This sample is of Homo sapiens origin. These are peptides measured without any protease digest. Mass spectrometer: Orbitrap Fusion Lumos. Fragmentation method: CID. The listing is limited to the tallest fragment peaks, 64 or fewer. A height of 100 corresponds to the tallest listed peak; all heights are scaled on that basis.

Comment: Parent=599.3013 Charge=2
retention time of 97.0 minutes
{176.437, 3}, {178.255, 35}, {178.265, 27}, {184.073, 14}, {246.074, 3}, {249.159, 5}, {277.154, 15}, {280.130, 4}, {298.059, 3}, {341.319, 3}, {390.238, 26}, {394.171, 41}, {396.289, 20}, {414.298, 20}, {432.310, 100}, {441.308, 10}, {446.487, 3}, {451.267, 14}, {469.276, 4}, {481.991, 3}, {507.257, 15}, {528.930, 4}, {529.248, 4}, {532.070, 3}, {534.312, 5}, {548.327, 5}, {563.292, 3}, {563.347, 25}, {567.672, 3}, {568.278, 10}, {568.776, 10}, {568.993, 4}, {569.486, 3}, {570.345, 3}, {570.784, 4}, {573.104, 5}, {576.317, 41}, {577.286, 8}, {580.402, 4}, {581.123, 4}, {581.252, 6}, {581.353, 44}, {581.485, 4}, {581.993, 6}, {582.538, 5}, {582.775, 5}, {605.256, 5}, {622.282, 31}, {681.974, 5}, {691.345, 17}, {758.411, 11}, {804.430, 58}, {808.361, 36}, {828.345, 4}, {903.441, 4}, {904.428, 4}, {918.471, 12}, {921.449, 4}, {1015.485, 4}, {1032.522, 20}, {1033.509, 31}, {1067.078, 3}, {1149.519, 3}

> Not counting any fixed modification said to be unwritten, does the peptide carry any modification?
No, none.

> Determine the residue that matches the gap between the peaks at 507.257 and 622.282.
Gap of 115.025 observed, consistent with residue mass 115.027 for aspartate (D).

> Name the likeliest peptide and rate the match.
IYIWDLNNF
Conf.: 99%
Other possibilities: none

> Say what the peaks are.
| m/z | ion |
|---|---|
| 280.13 | y2 |
| 394.17 | y3 |
| 507.26 | y4 |
| 622.28 | y5 |
| 808.36 | y6 |
| 921.45 | y7 |
| 277.15 | b2 |
| 390.24 | b3 |
| 576.32 | b4 |
| 691.35 | b5 |
| 804.43 | b6 |
| 918.47 | b7 |
| 1032.52 | b8 |
| 605.26 | y5-NH3 |
| 903.44 | y7-H2O |
| 904.43 | y7-NH3 |
| 1015.49 | b8-NH3 |
| 249.16 | a2 |
| 548.33 | a4 |

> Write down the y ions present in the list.
y2, y3, y4, y5, y6 and y7.

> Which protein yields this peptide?
Protein transport protein Sec31A (SEC31A, O94979), residues 147 to 155.

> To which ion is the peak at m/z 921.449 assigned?
The peak at m/z 921.449 belongs to y7, i.e. the last 7 residues (IWDLNNF), charge 1+.

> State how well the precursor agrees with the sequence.
The m/z calculates to 599.3006, so the error is +1.2 ppm.